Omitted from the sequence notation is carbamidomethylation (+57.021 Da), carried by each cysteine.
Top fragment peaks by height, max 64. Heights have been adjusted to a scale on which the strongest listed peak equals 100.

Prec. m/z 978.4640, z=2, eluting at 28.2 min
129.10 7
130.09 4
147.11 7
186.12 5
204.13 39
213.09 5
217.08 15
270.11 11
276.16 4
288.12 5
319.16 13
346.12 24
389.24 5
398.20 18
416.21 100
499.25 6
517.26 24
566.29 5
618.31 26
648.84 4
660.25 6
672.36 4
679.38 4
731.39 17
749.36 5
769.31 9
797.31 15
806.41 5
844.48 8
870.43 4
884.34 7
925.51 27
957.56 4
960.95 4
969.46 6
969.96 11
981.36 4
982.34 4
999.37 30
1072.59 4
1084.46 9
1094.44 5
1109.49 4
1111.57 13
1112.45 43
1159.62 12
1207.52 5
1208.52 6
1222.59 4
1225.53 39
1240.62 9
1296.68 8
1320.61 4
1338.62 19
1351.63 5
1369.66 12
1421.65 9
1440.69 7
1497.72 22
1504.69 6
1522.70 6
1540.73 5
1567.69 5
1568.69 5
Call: ASEENEHSDIIITTPDGK (99%)
Molecular formula: C81H130N22O34
Theoretical neutral mass: 1954.9120 Da
Bonds covered: 13 of 17
Precursor neutral mass: 1954.913 Da
Fragment assignments:
m/z 129.10: y1-18
m/z 130.09: y1-17
m/z 147.11: y1
m/z 186.12: y2-18
m/z 204.13: y2
m/z 213.09: PD internal
m/z 270.11: b3-18
m/z 288.12: b3
m/z 319.16: y3
m/z 398.20: y4-18
m/z 416.21: y4
m/z 499.25: y5-18
m/z 517.26: y5
m/z 618.31: y6
m/z 648.84: y12(2+)
m/z 660.25: b6
m/z 731.39: y7
m/z 769.31: a7
m/z 797.31: b7
m/z 844.48: y8
m/z 884.34: b8
m/z 957.56: y9
m/z 969.46: parent-18(2+)
m/z 969.96: parent-17(2+)
m/z 981.36: b9-18
m/z 982.34: b9-17
m/z 999.37: b9
m/z 1072.59: y10
m/z 1084.46: a10
m/z 1094.44: b10-18
m/z 1112.45: b10
m/z 1159.62: y11
m/z 1207.52: b11-18
m/z 1208.52: b11-18 iso1
m/z 1225.53: b11
m/z 1296.68: y12
m/z 1320.61: b12-18
m/z 1338.62: b12
m/z 1421.65: b13-18
m/z 1522.70: b14-18
m/z 1540.73: b14
Probably co-isolated: TDELGAEEGEPRPADIEK, charge 2, m/z 978.46; its peaks: b2 217.08, y2 276.16, b3 346.12, y3 389.24, y6 672.36, y8 925.51, y10 1111.57, y11 1240.62, y12 1369.66, y13 1440.69, y14 1497.72, b15 1567.69

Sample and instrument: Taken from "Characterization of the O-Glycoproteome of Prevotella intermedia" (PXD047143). Source organism: Prevotella intermedia ATCC 25611 = DSM 20706. Prevotella intermedia was fractionated into membrane, soluble, detergent-extracted inner membrane and outer membrane vesicle samples to characterise its O-glycoproteome. Some membrane and vesicle samples were partially deglycosylated with trifluoromethanesulfonic acid. Proteins were separated by SDS-PAGE into 12 gel segments, digested and analysed by LC-MS/MS. Experimental condition: strain: ATCC 25611. The proteins underwent trypsin digestion. The experiment used Orbitrap Fusion Lumos as its mass spectrometer.